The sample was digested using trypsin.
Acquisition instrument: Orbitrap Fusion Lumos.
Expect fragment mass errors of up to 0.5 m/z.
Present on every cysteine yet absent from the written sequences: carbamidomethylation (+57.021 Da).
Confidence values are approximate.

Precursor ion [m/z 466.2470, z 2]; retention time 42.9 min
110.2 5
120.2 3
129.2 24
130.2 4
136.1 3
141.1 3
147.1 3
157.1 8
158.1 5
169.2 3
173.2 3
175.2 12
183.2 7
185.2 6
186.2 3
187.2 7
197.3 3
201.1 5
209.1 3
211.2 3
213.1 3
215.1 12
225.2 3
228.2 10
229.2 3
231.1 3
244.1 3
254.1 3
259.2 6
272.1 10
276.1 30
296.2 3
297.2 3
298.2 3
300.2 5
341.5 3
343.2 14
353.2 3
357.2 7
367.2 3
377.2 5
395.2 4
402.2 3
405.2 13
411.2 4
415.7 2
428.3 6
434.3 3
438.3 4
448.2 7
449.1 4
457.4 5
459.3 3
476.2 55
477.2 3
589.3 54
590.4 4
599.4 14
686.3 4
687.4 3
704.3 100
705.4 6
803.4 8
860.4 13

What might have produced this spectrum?
AGVDLAETR
Assignment confidence: 99%

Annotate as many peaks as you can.
b2 at 129.2, y1-H2O at 157.1, y1 at 175.2, b3 at 228.2, y2-NH3 at 259.2, y2 at 276.1, b4 at 343.2, y7^2 at 402.2, y3 at 405.2, b5-H2O at 438.3, y4-NH3 at 459.3, y4 at 476.2, y4 M+1 at 477.2, y5 at 589.3, y5 M+1 at 590.4, y6-H2O at 686.3, y6 at 704.3, y6 M+1 at 705.4, y7 at 803.4, y8 at 860.4

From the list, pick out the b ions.
b2, b3 and b4.

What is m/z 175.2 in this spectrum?
m/z: 175.2 | Ion: y1 | Description: the last residue (R), charge 1+

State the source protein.
Putative DNA-directed RNA polymerase beta' subunit (SPN3US_0035, G5DEC8), residues 92 to 100.

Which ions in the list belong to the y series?
y1, y2, y3, y4, y5, y6, y7 and y8.